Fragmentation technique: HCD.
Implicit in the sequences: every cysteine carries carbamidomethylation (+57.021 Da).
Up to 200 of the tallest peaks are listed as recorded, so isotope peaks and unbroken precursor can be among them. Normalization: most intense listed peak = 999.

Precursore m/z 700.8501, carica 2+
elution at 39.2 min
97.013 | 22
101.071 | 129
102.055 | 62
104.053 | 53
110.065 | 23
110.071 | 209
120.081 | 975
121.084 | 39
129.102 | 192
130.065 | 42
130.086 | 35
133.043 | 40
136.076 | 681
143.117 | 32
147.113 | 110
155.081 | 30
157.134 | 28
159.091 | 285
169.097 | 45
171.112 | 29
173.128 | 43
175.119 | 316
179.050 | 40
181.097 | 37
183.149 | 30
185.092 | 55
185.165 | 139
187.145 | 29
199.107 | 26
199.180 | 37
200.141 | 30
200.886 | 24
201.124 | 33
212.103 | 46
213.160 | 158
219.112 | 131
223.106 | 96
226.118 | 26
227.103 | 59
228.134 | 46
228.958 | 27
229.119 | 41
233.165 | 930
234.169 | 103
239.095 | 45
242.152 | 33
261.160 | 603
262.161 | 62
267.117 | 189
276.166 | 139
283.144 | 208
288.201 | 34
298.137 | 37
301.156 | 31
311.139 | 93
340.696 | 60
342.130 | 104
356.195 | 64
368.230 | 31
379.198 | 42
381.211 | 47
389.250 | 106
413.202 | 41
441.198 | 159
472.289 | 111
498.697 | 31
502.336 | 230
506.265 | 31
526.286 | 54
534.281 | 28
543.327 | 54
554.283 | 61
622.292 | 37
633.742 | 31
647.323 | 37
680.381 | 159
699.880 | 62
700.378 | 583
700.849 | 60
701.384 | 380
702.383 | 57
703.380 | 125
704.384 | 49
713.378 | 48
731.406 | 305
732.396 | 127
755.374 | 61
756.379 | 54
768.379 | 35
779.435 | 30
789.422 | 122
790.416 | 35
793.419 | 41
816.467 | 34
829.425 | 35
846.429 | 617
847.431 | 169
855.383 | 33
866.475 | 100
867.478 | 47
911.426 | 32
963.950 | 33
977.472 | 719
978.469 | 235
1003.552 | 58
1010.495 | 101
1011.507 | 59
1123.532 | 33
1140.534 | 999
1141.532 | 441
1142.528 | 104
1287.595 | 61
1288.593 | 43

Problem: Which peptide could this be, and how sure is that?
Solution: LFYMDNDLITR
Match confidence: 0.99

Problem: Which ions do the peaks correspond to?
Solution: 1140.534 = y9, 120.081 = immonium F, 233.165 = a2, 977.472 = y8, 136.076 = immonium Y, 846.429 = y7, 261.160 = b2, 1141.532 = y9 isotope, 175.119 = y1, 731.406 = y6, 978.469 = y8 isotope, 502.336 = y4, 283.144 = FY-CO internal, 847.431 = y7 isotope, 276.166 = y2, 389.250 = y3, 1142.528 = y9 2nd isotope, 234.169 = a2 isotope, 311.139 = FY internal, 262.161 = b2 isotope, 1287.595 = y10, 700.849 = precursor++, 104.053 = immonium M, 1288.593 = y10 isotope, 229.119 = DL internal, 121.084 = immonium F isotope, 201.124 = DL-CO internal

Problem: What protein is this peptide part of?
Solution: 26S proteasome non-ATPase regulatory subunit 6 (PSMD6, Q15008), residues 149 to 159.

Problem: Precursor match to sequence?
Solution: The deviation from the calculated m/z of 700.8476 is +3.6 ppm.